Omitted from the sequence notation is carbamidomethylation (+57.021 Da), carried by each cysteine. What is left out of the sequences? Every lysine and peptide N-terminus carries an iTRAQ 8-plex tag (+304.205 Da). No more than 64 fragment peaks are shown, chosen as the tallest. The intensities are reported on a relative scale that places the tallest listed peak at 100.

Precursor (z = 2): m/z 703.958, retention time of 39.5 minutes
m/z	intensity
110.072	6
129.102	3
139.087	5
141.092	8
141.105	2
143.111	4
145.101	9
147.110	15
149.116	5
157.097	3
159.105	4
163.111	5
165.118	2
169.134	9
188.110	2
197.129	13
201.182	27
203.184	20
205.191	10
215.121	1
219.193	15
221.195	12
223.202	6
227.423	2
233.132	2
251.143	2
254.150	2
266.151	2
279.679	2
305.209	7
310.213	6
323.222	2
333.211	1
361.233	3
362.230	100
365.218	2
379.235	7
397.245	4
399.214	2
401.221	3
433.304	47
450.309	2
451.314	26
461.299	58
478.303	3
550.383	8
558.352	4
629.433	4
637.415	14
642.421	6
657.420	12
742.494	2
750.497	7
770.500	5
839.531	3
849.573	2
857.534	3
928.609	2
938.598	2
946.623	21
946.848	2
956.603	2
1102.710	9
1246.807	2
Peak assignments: VP-CO internal = 169.13; VP internal = 197.13; intact tag = 305.21; PVI internal = 310.21; b1 = 362.23; PVIS internal = 397.25; a2 = 433.30; y1 = 451.31; b2 = 461.30; y2 = 550.38; b3 = 558.35; y3 = 637.42; b4 = 657.42; y4 = 750.50; b5 = 770.50; b6-H2O = 839.53; y5 = 849.57; b6 = 857.53; y6-H2O = 928.61; b7-H2O = 938.60; y6 = 946.62; b7 = 956.60
Peptide candidates:
#1 GVPVISVK - firm
Modified residues: only the fixed ones; Molecular formula: C51[13C]14H115N15[15N]2O16; Calculated mass: 1405.9118 Da; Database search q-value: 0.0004; Precursor neutral mass: 1405.901 Da; Stretches of unproven order: none

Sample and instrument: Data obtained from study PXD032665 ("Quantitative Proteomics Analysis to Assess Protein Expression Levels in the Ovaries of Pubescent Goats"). Sample organism: Capra hircus. Recorded for this sample: strain: Anhui white goat; material: ovary; itraq mix: prepubertal and pubertal ovaries. The enzyme used for digestion was trypsin. Instrument: Q Exactive HF.